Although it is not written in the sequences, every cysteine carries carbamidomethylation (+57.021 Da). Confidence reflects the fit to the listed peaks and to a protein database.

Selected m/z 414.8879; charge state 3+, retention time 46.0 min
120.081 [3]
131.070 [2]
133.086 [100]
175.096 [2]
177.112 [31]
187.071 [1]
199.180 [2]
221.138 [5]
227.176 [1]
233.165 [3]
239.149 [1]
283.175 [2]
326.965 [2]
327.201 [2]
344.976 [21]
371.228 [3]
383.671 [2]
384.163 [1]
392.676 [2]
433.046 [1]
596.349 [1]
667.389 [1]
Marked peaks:
imm. F 120.081
a2+ 233.165
y6+ 596.349
y7+ 667.389
Peptide: FIADEAAAHGLK
Certainty: 60%
Not ruled out: none
Neutral mass: 1241.642 Da

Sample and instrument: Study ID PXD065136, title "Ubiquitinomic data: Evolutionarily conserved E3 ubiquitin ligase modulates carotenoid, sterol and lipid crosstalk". Organism: Phaffia rhodozyma. Sample conditions: strain: CBS 6938; material: cells; time: 12 h culture; extract: K-ε-GG ubiquitin remnant peptide enrichment. The enzyme used for digestion was trypsin. MS2 spectra: HCD, acquired on Q Exactive HF-X.